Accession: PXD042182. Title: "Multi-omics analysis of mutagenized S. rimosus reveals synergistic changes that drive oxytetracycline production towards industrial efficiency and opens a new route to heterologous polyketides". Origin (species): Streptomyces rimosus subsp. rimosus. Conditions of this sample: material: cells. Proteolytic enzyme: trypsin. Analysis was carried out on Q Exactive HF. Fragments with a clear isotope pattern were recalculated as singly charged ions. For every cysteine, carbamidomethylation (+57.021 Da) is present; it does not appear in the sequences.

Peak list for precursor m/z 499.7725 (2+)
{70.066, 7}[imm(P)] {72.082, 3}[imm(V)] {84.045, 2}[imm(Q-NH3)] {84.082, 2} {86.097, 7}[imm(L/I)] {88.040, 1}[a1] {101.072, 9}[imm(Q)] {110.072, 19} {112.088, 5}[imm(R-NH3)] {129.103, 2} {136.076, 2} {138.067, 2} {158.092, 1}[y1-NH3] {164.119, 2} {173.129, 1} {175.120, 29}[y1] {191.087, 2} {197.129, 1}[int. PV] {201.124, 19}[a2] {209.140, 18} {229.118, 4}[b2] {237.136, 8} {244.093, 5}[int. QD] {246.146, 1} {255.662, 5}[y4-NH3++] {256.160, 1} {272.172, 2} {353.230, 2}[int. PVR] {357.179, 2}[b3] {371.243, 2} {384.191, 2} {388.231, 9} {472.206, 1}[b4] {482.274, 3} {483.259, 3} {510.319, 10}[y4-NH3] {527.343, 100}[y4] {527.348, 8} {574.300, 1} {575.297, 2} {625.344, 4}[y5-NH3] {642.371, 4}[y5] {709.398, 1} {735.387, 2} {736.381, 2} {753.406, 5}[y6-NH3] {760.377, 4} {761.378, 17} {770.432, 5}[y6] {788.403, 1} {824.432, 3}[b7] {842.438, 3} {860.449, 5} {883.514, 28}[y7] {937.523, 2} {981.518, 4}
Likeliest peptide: DLQDPVRR (99%)
Mods: none; Chemical formula: C41H71N15O14; Calculated mass: 997.5305 Da; Error: -0.0 ppm; Backbone bonds with an ion: 5 of 7; Protein's organism: Streptomyces rimosus; Observed mass: 997.530 Da; Order taken from the database: P5-R7